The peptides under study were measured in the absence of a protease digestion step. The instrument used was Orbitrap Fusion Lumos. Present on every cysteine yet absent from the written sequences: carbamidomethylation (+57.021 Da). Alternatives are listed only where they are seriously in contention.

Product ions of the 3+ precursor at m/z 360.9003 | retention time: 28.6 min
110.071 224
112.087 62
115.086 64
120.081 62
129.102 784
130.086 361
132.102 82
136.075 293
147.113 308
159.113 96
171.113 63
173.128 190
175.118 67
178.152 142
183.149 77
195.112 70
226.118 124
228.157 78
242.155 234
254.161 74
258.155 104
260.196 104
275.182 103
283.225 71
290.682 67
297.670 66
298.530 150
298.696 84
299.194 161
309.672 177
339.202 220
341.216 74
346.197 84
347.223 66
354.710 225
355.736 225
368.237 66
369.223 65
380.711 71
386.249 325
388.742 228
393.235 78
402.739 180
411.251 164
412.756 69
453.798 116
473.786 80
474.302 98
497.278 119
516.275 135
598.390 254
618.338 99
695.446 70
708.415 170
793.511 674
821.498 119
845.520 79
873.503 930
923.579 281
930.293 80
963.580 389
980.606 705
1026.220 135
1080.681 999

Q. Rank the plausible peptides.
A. {"RTKPPQLLK": "99%"}

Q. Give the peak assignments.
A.
147.113 → y1
260.196 → y2
598.390 → y5
695.446 → y6
275.182 → y7 3+
258.155 → b2
386.249 → b3
242.155 → b4 2+
290.682 → b5 2+
708.415 → b6
354.710 → b6 2+
821.498 → b7
411.251 → b7 2+
129.102 → y1-H2O
130.086 → y1-NH3
368.237 → b3-H2O
369.223 → b3-NH3
346.197 → b6-NH3 2+
402.739 → b7-NH3 2+
1080.681 → prec
339.202 → int. PQL
112.087 → immonium R-NH3